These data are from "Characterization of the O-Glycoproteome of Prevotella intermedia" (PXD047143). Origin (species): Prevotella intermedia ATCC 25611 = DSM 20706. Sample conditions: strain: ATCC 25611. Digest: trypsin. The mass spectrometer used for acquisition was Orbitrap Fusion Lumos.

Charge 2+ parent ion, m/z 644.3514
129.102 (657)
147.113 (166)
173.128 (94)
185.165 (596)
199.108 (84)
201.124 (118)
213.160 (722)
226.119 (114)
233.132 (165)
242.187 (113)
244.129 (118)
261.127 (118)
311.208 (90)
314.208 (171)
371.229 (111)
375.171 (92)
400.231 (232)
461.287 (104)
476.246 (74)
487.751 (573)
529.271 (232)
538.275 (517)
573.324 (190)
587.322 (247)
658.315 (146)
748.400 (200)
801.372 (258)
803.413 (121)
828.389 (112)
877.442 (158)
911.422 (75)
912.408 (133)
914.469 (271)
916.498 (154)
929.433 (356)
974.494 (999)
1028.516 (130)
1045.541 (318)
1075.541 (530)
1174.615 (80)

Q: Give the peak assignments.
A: 147.113 is y1, 461.287 is y3, 748.400 is y6, 877.442 is y7, 974.494 is y8, 487.751 is y8++, 1075.541 is y9, 538.275 is y9++, 1174.615 is y10, 213.160 is b2, 314.208 is b3, 129.102 is y1-H2O, 529.271 is y9-H2O++, 185.165 is a2, 173.128 is internal-VT-CO, 199.108 is internal-TP, 201.124 is internal-VT

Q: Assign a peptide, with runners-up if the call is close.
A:
* IVTPEGTEWKK, 0.99
Further peaks fit a co-eluting peptide: IKELTEPETVK [z=2] - 242.187 is b2, 371.229 is b3, 573.324 is y5, 803.413 is y7, 916.498 is y8, 1045.541 is y9